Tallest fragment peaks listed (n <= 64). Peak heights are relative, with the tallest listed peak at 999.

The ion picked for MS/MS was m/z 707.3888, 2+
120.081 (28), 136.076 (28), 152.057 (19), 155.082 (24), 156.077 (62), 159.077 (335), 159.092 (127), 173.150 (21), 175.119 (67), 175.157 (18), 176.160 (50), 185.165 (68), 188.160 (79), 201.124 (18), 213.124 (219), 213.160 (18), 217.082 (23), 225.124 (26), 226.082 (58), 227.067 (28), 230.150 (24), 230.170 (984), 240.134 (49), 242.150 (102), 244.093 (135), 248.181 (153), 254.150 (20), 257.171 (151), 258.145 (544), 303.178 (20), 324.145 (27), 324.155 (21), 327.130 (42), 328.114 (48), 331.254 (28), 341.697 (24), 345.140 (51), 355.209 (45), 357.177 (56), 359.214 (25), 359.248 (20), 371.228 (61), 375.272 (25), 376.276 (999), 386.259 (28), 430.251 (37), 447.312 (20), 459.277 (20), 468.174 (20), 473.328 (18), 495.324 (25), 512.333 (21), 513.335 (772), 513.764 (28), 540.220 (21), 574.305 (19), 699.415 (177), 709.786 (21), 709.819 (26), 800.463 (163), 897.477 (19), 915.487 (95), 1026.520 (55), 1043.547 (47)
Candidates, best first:
* TGVIQDTWHK[+229.1629] (0.99)
Modified residues: a TMT 6/10/11-plex tag on K10 | Elemental formula: C61[13C]4H101N16[15N]O18 | Monoisotopic mass: 1412.7615 Da | Precursor error: +1.1 ppm | Explained intensity: 77% | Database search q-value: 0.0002 | From protein: Ribosome-binding protein 1 (Rrbp1, Q99PL5) | Precursor neutral mass: 1412.763 Da | Residues the ladder does not order: T1-G2
Peaks accounted for: 159.077 b2, 159.092 imm. W, 185.165 int. VI-CO, 213.160 int. VI, 217.082 int. DT, 230.150 a3, 230.170 tag ion, 240.134 b3-H2O, 242.150 int. IQ, 244.093 int. QD, 258.145 b3, 324.145 int. WH, 327.130 int. QDT-H2O, 345.140 int. QDT, 357.177 int. IQD, 359.248 y1-NH3, 371.228 b4, 376.276 y1, 495.324 y2-H2O, 513.335 y2, 513.764 y6-NH3++, 540.220 int. DTWH, 699.415 y3, 800.463 y4, 897.477 y5-H2O, 915.487 y5, 1026.520 y6-NH3, 1043.547 y6

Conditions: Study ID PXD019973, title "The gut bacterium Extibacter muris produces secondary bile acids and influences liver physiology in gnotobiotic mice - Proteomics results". The origin of the sample is Mus musculus. Mice were colonized from birth with the minimal microbiota Oligo-MM with or without Extibacter muris and fed a low-fat or high-fat diet for eight weeks. Liver proteomes were measured by TMT-labelled untargeted proteomics to assess the effect of E. muris colonization. Recorded for this sample: material: liver. The enzyme used for digestion was trypsin. MS/MS acquired on Q Exactive HF.